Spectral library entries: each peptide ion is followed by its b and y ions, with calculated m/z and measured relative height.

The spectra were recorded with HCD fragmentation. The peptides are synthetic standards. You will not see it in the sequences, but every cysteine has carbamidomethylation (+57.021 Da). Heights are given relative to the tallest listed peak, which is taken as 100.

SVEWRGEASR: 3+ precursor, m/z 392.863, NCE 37
175.119/88 y1
187.108/22 b2
262.151/9 y2
329.669/10 b5^2
333.188/42 y3
338.180/18 y6^2
431.220/100 y7^2
462.231/8 y4
495.741/88 y8^2
502.230/6 b4
519.252/77 y5
545.275/9 y9^2
844.395/6 b7

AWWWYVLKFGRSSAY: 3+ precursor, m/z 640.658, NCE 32
182.081/27 y1
253.118/3 y2
258.124/57 b2
444.203/4 b3
458.238/5 y8^2
514.780/6 y9^2
564.314/8 y10^2
583.283/2 y5
640.305/17 y6
640.834/13 b9^2
645.846/28 y11^2
738.885/45 y12^2
787.373/33 y7
793.346/1 b5
831.925/100 y13^2
834.428/3 b13^2
892.414/1 b6
915.468/23 y8
924.965/2 y14^2
1028.552/21 y9
1127.621/12 y10
1290.684/13 y11

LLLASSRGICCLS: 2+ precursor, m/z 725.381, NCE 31
106.050/1 y1
219.134/11 y2
227.175/100 b2
340.259/24 b3
379.165/11 y3
411.297/7 b4
456.287/1 b9^2
498.329/1 b5
536.303/3 b10^2
539.195/13 y4
612.297/1 y11^2
616.318/4 b11^2
741.462/8 b7
798.483/6 b8
865.402/6 y7
911.567/35 b9
952.434/15 y8
1039.466/48 y9
1071.598/21 b10
1110.503/59 y10
1223.587/55 y11
1231.629/16 b11
1336.671/3 y12

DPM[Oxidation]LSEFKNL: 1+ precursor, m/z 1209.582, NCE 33
213.087/5 b2
246.145/9 y2
360.122/100 b3
374.240/48 y3
473.206/87 b4
521.308/47 y4
560.238/49 b5
650.351/20 y5
689.281/34 b6
737.383/36 y6
836.349/39 b7
850.467/17 y7
964.444/13 b8
1078.487/12 b9
1094.555/66 y9

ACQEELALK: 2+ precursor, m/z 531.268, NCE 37
147.113/100 y1
232.075/40 b2
260.197/34 y2
331.234/33 y3
444.318/17 y4
573.361/17 y5
702.403/29 y6
830.462/30 y7

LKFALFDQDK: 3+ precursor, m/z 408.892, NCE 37
147.113/63 y1
242.186/10 b2
262.140/93 y2
389.255/14 b3
390.198/37 y3
460.292/39 b4
505.225/100 y4
652.294/47 y5

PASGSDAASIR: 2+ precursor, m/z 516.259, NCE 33
169.097/66 b2
175.119/14 y1
256.129/13 b3
313.151/7 b4
375.235/5 y3
446.272/9 y4
515.210/4 b6
632.336/9 y6
719.368/17 y7
776.390/27 y8
863.422/100 y9
934.459/57 y10

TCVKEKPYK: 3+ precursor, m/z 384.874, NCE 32
147.113/94 y1
204.118/16 y3^2
262.086/15 b2
310.176/58 y2
396.734/24 y6^2
407.229/100 y3
446.269/35 y7^2
526.284/37 y8^2
535.324/13 y4
664.366/25 y5
792.461/33 y6

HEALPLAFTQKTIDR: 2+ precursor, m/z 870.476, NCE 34
175.119/26 y1
267.109/100 b2
290.146/3 y2
338.146/98 b3
403.230/2 y3
451.230/43 b4
504.278/6 y4
504.777/1 y8^2
540.296/2 y9^2
548.283/3 b5
596.838/1 y10^2
632.373/4 y5
645.364/7 y11^2
661.367/2 b6
669.364/1 b12^2
701.906/1 y12^2
732.404/2 b7
737.425/1 y13^2
760.431/3 y6
801.946/1 y14^2
861.479/8 y7
879.472/1 b8
1008.547/8 y8
1079.584/11 y9
1192.668/6 y10
1289.721/83 y11
1402.805/10 y12
1473.842/19 y13
1602.885/5 y14

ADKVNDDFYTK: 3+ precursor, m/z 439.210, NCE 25
147.113/20 y1
187.071/15 b2
206.116/2 y3^2
248.160/36 y2
264.642/2 b5^2
279.650/10 y4^2
315.166/4 b3
322.156/10 b6^2
337.163/2 y5^2
379.669/13 b7^2
394.677/1 y6^2
411.224/60 y3
414.235/11 b4
451.698/1 y7^2
453.204/1 b8^2
501.232/1 y8^2
528.278/8 b5
558.292/52 y4
565.280/42 y9^2
585.259/1 b10^2
622.793/100 y10^2
643.305/9 b6
673.319/20 y5
758.332/18 b7
788.346/10 y6
902.389/11 y7
905.400/3 b8
1001.457/12 y8
1068.463/1 b9

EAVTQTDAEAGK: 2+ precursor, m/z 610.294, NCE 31
147.113/5 y1
201.087/57 b2
204.134/12 y2
275.171/17 y3
300.155/13 b3
401.203/10 b4
404.214/7 y4
410.196/5 y8^2
460.720/16 y9^2
475.251/13 y5
510.254/5 y10^2
590.278/21 y6
691.326/76 y7
819.384/39 y8
920.432/100 y9
1019.500/19 y10

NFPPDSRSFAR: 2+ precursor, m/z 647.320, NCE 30
175.119/21 y1
262.119/14 b2
359.171/6 b3
362.198/75 y6^2
516.765/100 y9^2
590.299/15 y10^2
723.390/13 y6
935.469/6 y8
1032.522/10 y9
1119.522/8 b10

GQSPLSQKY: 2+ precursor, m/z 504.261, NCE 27
182.081/9 y1
186.087/62 b2
273.119/33 b3
310.176/11 y2
319.679/1 y5^2
368.205/20 y6^2
370.172/1 b4
411.721/22 y7^2
413.725/1 b8^2
438.235/4 y3
475.751/1 y8^2
483.256/3 b5
525.267/18 y4
570.288/1 b6
638.351/7 y5
698.347/4 b7
735.404/87 y6
822.436/100 y7
826.442/2 b8